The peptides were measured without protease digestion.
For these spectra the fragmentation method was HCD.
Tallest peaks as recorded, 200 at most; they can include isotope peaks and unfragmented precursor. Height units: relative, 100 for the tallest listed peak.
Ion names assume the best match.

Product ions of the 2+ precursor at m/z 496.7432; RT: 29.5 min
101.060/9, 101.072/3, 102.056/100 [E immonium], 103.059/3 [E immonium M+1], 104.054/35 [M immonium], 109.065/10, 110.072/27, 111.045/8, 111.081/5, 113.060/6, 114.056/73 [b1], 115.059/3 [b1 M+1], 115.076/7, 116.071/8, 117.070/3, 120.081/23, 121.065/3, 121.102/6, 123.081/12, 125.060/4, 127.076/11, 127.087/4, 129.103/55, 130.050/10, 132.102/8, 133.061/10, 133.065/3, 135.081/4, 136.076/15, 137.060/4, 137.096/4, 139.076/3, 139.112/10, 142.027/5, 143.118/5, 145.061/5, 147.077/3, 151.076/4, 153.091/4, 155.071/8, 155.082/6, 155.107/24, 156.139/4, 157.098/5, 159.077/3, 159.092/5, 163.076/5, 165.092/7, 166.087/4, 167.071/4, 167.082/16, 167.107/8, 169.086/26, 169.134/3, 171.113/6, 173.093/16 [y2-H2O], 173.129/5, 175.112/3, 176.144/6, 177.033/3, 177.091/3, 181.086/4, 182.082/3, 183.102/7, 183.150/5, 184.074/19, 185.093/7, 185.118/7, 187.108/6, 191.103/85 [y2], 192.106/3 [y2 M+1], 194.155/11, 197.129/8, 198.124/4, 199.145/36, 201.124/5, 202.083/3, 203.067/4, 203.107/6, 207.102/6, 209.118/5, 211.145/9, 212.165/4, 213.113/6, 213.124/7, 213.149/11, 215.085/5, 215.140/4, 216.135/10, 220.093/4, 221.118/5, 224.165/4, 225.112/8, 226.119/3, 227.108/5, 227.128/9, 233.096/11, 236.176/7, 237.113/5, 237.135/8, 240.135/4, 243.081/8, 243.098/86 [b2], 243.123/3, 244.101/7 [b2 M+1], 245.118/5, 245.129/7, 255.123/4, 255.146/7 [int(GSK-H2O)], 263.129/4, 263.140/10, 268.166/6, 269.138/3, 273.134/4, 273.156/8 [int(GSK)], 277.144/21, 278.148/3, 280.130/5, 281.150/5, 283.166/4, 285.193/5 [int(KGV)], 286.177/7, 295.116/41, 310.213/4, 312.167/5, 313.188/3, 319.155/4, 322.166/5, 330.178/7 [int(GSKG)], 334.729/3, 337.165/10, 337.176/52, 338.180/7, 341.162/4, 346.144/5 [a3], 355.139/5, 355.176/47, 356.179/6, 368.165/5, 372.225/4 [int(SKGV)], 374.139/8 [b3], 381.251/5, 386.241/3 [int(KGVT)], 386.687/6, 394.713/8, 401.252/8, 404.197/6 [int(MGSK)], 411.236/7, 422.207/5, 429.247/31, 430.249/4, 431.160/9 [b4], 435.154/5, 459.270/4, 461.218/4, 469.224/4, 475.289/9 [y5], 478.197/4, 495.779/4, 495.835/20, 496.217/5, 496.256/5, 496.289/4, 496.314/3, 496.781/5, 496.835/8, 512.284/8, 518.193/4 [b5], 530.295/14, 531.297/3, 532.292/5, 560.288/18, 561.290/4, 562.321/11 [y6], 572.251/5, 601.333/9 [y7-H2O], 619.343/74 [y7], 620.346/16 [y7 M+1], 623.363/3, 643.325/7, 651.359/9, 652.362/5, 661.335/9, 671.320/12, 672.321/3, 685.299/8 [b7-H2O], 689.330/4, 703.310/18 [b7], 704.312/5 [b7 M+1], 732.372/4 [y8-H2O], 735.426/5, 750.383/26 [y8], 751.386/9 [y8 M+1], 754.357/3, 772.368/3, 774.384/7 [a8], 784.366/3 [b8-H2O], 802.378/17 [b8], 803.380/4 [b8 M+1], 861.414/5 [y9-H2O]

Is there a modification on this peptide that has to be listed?
Yes - acetylation on the N-terminus.

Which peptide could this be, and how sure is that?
{"(+42.01)-AEMGSKGVTA": "99%"}

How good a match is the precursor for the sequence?
Computed m/z 496.7395, giving +7.4 ppm error.

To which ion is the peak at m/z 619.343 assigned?
Assignment for m/z 619.343: y7, i.e. the last 7 residues (GSKGVTA), charge 1+.

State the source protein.
Myc box-dependent-interacting protein 1 (Bin1, O08539), residues 2 to 11.